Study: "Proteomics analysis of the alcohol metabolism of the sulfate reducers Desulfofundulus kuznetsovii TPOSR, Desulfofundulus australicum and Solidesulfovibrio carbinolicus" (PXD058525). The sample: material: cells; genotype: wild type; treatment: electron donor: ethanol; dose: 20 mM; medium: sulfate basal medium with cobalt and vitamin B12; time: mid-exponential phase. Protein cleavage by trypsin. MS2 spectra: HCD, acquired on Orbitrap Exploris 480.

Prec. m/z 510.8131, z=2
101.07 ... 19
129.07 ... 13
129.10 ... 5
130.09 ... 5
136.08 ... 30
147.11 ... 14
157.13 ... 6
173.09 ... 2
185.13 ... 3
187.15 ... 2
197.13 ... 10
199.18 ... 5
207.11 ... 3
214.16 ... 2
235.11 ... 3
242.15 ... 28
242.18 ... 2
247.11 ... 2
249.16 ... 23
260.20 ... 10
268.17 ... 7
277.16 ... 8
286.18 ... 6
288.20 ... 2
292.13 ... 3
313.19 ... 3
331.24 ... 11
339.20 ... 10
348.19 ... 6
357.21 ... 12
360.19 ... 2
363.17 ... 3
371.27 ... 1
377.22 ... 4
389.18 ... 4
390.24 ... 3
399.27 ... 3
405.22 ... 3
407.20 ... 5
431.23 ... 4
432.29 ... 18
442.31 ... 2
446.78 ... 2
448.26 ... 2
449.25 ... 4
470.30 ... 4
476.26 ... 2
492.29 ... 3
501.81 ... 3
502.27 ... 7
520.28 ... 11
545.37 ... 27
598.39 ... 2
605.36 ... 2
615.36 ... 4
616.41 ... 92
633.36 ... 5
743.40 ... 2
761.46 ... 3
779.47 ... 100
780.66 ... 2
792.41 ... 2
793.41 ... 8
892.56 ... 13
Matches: {"GALYALTAIK": "firm, 99%"}
Monoisotopic mass: 1019.6015 Da
Explained intensity: 82%
Cleavages seen: 8 of 9
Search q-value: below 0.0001
Residues the ladder does not order: G1-A2
Peak assignments:
y7 779.47
y6 616.41
Imm-Y 136.08
b3 242.15
y5 545.37
LY-CO internal 249.16
a2 101.07
y4 432.29
y1 147.11
y8 892.56
b2 129.07
ALTA internal 357.21
y3 331.24
y2 260.20
LY internal 277.16
ALT-H2O internal 268.17
AL-CO internal 157.13
ALY internal 348.19
ALT internal 286.18
y1-NH3 130.09
y1-H2O 129.10
YALT internal 449.25
a4 377.22
precursor-H2O++ 501.81
YA internal 235.11
y7++ 390.24
YA-CO internal 207.11
y7-H2O 761.46
AL internal 185.13
b4 405.22
LTAI internal 399.27
y6-H2O 598.39
TA internal 173.09
a3 214.16
b5 476.26
a5 448.26
y8++ 446.78